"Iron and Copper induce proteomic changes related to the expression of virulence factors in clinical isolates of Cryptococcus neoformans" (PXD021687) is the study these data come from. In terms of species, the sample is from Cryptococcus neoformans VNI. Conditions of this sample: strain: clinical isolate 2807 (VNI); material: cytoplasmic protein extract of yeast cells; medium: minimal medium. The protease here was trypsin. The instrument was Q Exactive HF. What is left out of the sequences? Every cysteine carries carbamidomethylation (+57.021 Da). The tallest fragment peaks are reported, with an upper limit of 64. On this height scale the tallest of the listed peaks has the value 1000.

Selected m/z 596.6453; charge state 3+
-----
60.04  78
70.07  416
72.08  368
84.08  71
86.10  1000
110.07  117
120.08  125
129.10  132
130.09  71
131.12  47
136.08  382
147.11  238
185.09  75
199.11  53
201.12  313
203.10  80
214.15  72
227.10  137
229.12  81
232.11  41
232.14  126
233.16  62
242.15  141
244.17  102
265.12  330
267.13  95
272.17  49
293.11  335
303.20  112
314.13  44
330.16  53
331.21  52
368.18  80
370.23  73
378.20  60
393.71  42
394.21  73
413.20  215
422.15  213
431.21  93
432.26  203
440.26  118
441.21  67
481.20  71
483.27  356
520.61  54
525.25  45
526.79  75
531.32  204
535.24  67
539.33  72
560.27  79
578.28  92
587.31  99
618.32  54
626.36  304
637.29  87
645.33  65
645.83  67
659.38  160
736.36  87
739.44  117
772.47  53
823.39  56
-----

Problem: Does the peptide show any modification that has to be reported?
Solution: No.

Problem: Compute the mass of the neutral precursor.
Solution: It is 1786.914 Da, since (m/z − 1.00728) × 3 gives that value.

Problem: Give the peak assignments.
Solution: immonium L/I at 86.10; immonium P at 70.07; immonium V at 72.08; y9 2+ at 483.27; a2 at 201.12; y6 at 626.36; y1 at 147.11; int VSPE at 413.20; int PE at 227.10; y1-H2O at 129.10; y4 at 440.26; y7 at 739.44; immonium H at 110.07; y3 at 303.20; b6 at 637.29; b7 at 736.36; b2 at 229.12; immonium S at 60.04; int SP at 185.09; y10 2+ at 526.79; y7 2+ at 370.23; y5 at 539.33; y1-NH3 at 130.09; immonium K-NH3 at 84.08; b4 at 481.20; b8 at 823.39; y15 3+ at 520.61; int PE-CO at 199.11; int ELS at 330.16; b10 2+ at 525.25; int SPE at 314.13

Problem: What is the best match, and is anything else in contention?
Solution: DIDHGVVSPELSVHGVK
Match probability: 0.99